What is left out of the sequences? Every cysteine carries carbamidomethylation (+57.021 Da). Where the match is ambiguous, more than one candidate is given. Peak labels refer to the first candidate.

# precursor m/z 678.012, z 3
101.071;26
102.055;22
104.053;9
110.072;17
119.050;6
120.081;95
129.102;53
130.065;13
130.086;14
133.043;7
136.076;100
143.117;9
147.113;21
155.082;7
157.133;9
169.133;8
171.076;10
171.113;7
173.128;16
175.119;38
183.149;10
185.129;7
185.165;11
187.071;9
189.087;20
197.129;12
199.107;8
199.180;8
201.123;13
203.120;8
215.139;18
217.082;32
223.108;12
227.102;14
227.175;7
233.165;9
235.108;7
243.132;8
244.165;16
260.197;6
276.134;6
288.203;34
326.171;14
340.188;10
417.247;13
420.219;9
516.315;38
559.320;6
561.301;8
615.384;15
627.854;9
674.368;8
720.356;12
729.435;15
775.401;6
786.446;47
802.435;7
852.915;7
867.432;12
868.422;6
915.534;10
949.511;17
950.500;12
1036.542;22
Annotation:
ion	m/z
y1	175.119
y2	288.203
y3	417.247
y4	516.315
y5	615.384
y7	786.446
y8	949.511
y9	1036.542
b2	217.082
b6	720.356
b7	867.432
a2	189.087
internal-EL-28	215.139
internal-EL	243.132
internal-FQ	276.134
imm Q	101.071
imm E	102.055
imm F	120.081
imm Y	136.076
First choice: SELKDFFQSYGNVVELR with an M+1 precursor
Conf.: highly likely
Molecular formula: C92H139N23O29
Calculated monoisotopic mass: 2030.0109 Da
Cleavages seen: 11 of 16
Order not shown by the fragments: S1-E2, L3-F6, G11-N12

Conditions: The sample derives from Homo sapiens. The sample: strain: primary erythroid progenitor (CFU-E) cells; material: whole cell lysate; clinical group: healthy donor; treatment: unstimulated, growth factor deprived; method: label-free LC-MS/MS, Q Exactive. The digesting enzyme was trypsin. Fragment ions were generated by HCD.